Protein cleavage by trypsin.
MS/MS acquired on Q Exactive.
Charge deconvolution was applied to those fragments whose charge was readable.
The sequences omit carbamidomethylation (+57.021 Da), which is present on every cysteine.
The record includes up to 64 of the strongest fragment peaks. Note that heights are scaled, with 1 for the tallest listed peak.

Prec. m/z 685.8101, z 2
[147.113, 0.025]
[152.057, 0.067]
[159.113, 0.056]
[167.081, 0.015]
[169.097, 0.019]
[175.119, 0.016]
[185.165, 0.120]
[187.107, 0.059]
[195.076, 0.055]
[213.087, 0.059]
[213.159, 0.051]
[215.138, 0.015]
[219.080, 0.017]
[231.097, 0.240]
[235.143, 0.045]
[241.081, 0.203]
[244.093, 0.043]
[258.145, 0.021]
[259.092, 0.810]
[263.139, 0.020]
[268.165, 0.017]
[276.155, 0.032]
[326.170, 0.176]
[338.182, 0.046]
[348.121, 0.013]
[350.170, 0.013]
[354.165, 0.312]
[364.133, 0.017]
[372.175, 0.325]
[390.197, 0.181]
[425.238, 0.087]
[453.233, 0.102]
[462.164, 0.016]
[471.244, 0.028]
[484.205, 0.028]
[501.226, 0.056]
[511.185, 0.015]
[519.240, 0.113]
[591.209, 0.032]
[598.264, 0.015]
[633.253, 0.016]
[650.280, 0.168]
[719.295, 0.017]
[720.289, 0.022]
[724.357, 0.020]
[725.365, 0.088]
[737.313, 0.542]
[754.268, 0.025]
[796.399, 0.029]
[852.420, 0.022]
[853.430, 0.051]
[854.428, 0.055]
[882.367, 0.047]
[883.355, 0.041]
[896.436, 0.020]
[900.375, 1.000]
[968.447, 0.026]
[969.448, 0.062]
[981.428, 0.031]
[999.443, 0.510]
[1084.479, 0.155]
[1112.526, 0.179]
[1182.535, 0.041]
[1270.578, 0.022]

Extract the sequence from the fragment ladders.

The precursor at m/z 685.8101, charge 2+, has a neutral mass of 1369.606 Da.

Here is the y series, read from the C-terminus and starting from water plus a proton (19.018):
y1 147.113: +128.095 = K
y2 276.155: +129.042 = E
y3 390.197: +114.042 = N
y4 519.240: +129.043 = E
y5 650.280: +131.040 = M
y6 737.313: +87.033 = S
y7 900.375: +163.062 = Y
y8 999.443: +99.068 = V
y9 1112.526: +113.083 = L/I
From the last y ion to the whole peptide (MH+): 258.09 = tentatively E + E

b series, N-terminal end first, starting from the mass of a proton (1.007):
b2 259.092: +258.085 = tentatively E + E
b3 372.175: +113.083 = L/I
b4 471.244: +99.069 = V
b? 981.428: +510.184 = a stretch that the mass alone does not identify
Going from the last b ion to the whole peptide (MH+ minus water): 371.17 = a stretch that the mass alone does not identify

From these steps alone: <gap 258.085>LVYSMENEK. Mass does not tell L from I, so L stands for either.

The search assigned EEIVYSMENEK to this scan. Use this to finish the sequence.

258.085 = EE (calculated 258.085)
Its calculated mass is 1369.607 Da, and the precursor gives 1369.606.

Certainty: high
Annotation: 147.11 = y1, 276.16 = y2, 390.20 = y3, 519.24 = y4, 650.28 = y5, 737.31 = y6, 900.38 = y7, 999.44 = y8, 1112.53 = y9, 259.09 = b2, 372.18 = b3, 471.24 = b4, 981.43 = b8, 258.15 = y2-H2O, 501.23 = y4-H2O, 633.25 = y5-NH3, 719.30 = y6-H2O, 720.29 = y6-NH3, 882.37 = y7-H2O, 883.36 = y7-NH3, 241.08 = b2-H2O, 354.17 = b3-H2O, 453.23 = b4-H2O, 231.10 = a2, 185.17 = int. IV-CO, 213.16 = int. IV, 219.08 = int. SM, 235.14 = int. VY-CO, 244.09 = int. EN, 263.14 = int. VY, 348.12 = int. SME, 350.17 = int. VYS, 462.16 = int. SMEN, 511.19 = int. YSME